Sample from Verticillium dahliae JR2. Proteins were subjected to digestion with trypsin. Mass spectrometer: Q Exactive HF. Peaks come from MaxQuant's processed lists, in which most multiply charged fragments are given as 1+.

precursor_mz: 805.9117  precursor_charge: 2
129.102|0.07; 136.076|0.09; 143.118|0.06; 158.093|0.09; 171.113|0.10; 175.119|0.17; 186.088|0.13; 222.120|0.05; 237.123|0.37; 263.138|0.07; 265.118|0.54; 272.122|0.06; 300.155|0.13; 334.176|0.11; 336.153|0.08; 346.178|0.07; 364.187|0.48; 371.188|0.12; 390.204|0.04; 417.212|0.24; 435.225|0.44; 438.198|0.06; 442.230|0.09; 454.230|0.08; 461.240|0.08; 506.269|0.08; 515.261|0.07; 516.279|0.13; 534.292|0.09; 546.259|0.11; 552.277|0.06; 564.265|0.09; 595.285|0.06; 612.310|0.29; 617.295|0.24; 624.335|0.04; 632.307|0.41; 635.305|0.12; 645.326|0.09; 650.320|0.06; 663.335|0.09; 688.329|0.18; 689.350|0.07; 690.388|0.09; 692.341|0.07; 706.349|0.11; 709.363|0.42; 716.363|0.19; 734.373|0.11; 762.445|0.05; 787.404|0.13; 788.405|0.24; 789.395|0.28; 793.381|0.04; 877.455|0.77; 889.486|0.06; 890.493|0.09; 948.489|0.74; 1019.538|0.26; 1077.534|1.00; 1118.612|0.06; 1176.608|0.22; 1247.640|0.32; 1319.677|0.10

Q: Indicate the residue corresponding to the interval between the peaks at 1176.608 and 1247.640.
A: The gap is 71.032, which matches alanine (A), residue mass 71.037.

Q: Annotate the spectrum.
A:
y1	175.12
y4	515.26
y5	612.31
y6	709.36
y8	877.46
y9	948.49
y10	1077.53
y11	1176.61
y12	1247.64
b2	265.12
b3	364.19
b4	435.23
b5	534.29
b6	663.34
b7	734.37
y1-17	158.09
y5-17	595.29
y6-17	692.34
y7-18	788.41
y7-17	789.40
b3-18	346.18
b4-18	417.21
b5-18	516.28
b6-18	645.33
b7-18	716.36
b8-18	787.40
a2	237.12
internal-VA-28	143.12
internal-VA	171.11
internal-YV	263.14
internal-AVE	300.16
internal-YVA	334.18
internal-PPQD	438.20
internal-PPPPQD	632.31
immonium Y	136.08

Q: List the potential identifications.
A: TYVAVEAAPPPPQDR
Reliability: 99%
Runners-up: nothing close